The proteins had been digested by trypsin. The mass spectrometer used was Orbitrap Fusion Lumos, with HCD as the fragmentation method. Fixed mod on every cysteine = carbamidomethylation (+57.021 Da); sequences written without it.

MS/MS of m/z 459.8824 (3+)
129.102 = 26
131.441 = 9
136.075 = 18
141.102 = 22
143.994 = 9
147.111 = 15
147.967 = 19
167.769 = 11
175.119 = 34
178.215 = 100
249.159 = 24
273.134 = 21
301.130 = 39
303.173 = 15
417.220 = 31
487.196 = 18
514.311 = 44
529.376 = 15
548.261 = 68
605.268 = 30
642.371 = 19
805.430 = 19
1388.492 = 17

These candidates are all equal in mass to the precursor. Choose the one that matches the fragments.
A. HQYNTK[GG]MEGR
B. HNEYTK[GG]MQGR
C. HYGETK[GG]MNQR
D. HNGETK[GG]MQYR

Selected: C, HYGETK[GG]MNQR. Number of matched b and y ions: 1 for A, 1 for B, 6 for C and 1 for D.

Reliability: 0.99
Identified fragments:
mz,ion
175.119,y1
303.173,y2
417.220,y3
548.261,y4
301.130,b2
487.196,b4
273.134,a2
136.075,immonium Y